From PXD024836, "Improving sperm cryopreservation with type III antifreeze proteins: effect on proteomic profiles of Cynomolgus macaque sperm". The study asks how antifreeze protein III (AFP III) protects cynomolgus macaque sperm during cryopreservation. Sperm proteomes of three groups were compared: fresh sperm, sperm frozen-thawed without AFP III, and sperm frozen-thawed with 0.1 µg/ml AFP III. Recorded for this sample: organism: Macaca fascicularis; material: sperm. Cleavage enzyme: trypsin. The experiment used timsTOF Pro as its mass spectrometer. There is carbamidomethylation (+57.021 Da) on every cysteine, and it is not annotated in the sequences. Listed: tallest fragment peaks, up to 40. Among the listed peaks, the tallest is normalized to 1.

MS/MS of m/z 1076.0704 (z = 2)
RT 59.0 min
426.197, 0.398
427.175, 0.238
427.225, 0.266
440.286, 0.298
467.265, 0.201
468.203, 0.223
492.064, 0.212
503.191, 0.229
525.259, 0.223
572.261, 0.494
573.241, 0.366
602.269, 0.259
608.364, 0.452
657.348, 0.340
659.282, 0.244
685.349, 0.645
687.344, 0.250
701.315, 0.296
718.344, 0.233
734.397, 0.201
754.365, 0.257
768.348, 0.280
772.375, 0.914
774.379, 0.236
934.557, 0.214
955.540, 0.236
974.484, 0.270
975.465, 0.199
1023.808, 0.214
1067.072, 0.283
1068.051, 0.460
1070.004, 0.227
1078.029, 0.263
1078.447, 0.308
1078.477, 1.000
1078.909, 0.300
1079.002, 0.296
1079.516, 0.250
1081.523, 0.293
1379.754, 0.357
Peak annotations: b4-H2O 426.197, b4-NH3 427.175, y4 440.286, b5 572.261, y6 608.364, a6 657.348, b6 685.349, b7-H2O 754.365, b7 772.375, y9 934.557, prec-H2O++ 1067.072, y13 1379.754
Putative peptide: DQSLQLSPGQYNVLPAPVPK (90%)
Mods: none
Matched intensity: 38%
Bond coverage: 6 of 19
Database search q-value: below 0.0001
Precursor neutral mass: 2150.126 Da
Stretches of unproven order: D1-Q5, P8-Y11, N12-L14, P15-A16, P17-K20